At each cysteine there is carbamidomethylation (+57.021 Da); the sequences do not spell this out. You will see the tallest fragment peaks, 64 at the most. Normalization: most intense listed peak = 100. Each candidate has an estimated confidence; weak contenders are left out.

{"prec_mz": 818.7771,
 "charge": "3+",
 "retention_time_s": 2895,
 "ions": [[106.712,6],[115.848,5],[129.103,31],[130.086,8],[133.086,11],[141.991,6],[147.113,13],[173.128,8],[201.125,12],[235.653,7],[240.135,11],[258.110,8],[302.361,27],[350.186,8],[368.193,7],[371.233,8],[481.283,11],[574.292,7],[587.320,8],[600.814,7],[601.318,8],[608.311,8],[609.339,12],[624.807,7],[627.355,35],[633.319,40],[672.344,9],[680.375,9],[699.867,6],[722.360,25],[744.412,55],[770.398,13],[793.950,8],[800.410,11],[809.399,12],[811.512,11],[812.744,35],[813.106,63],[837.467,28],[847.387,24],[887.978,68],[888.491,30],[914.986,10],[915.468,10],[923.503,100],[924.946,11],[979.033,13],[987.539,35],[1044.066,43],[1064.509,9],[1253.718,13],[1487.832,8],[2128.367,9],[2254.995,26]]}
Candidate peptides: {"(-17.03)-QKQLQATSVPHPVSRPLNNTQK": 0.90}
Mods: cyclisation to pyroglutamate on the N-terminus; Backbone bonds with an ion: 10 of 21; Source protein: Aurora kinase A (AURKA, O14965); Residues: 76-97; Protein's organism: Homo sapiens
Fragment annotation: 129.103 y1-18; 130.086 y1-17; 147.113 y1; 240.135 b2; 350.186 b3-18; 368.193 b3; 481.283 b4; 601.318 b11(2+); 609.339 b5; 627.355 y11(2+); 680.375 b6; 744.412 y13(2+); 793.950 y14(2+); 813.106 precursor-17(3+); 837.467 y15(2+); 887.978 y16(2+); 914.986 y17-17(2+); 923.503 y17(2+); 979.033 y18-17(2+); 987.539 y18(2+); 1044.066 y19(2+); 1253.718 y11; 1487.832 y13

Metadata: The sample was sourced from Homo sapiens. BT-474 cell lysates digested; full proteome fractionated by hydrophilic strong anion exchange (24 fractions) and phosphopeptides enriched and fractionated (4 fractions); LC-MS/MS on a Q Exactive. Sample details: material: cultured breast cancer cells. The protease here was trypsin. The spectra were recorded with HCD fragmentation.